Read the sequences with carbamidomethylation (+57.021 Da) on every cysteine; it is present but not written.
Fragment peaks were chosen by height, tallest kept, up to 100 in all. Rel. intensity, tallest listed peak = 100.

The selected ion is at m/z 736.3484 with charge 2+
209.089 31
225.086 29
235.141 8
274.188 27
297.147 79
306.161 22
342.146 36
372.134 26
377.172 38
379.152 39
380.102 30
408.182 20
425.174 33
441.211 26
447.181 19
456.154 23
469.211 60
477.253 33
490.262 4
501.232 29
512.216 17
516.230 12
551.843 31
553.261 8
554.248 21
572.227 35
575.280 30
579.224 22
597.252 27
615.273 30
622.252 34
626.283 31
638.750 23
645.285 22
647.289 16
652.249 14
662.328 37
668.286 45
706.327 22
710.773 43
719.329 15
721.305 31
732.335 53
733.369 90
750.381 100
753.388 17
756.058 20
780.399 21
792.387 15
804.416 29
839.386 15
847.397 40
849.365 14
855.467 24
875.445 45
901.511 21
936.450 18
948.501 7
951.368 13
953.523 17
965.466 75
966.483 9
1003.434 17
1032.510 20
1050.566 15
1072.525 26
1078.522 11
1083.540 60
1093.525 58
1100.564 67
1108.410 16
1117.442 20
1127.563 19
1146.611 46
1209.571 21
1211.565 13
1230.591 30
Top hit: [Delta:H(2)C(2)]-ESEPQAAADATEVK
Confidence in the match: speculative, 35%
Runners-up: none in contention
Measured neutral mass: 1470.682 Da
Matched peaks: y6 = 662.328, y7 = 733.369, y8 = 804.416, y9 = 875.445, y11 = 1100.564, b3 = 372.134, b5 = 597.252, b6 = 668.286, y11-NH3 = 1083.540, b2-H2O = 225.086, b7-H2O = 721.305

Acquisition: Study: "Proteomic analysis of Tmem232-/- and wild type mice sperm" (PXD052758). The origin of the sample is Mus musculus. Protease used: trypsin. Mass spectrometer: timsTOF Pro. These are deconvoluted peaks, so an ion of higher charge, the precursor included, can appear at its 1+ m/z.